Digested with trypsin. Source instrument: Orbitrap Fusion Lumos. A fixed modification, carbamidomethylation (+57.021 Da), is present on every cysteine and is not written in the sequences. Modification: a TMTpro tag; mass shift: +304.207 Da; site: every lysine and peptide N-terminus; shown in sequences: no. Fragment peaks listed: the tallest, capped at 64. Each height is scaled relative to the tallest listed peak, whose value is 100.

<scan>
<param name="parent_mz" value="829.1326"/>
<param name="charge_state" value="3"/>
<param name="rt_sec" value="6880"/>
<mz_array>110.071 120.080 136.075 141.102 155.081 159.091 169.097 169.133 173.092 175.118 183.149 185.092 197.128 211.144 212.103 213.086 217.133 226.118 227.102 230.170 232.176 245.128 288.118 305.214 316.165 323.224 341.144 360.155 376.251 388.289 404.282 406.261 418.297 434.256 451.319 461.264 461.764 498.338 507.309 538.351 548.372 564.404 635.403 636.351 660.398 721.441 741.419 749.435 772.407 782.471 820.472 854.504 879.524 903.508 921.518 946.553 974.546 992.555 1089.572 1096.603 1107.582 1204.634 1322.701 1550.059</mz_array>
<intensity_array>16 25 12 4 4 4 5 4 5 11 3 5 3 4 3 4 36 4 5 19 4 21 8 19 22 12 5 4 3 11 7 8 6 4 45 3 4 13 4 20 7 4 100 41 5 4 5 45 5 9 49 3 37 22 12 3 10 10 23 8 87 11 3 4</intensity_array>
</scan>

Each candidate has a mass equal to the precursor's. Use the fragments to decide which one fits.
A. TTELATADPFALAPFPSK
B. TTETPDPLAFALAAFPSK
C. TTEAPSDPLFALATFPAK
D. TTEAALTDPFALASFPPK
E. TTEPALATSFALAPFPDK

Best fit: A
b and y ions with a match: 14 for A, 7 for B, 4 for C, 9 for D and 4 for E.

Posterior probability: 0.99
Fragment matches: y3 635.403, b8 1107.582, b5 820.472, y1 451.319, b4 749.435, b3 636.351, y5 879.524, PF-CO internal 217.133, imm(F) 120.080, b8-H2O 1089.572, b6-H2O 903.508, PFA internal 316.165, PF internal 245.128, y2 538.351, whole tag 305.214, b6 921.518, b9 1204.634, b7-H2O 974.546, b7 992.555, y4 782.471, TAD internal 288.118, b1 406.261, AP internal 169.097, PS internal 185.092, AT internal 173.092, AP-CO internal 141.102, DPF internal 360.155, b2 507.309, DP internal 213.086, a4 721.441, AT-H2O internal 155.081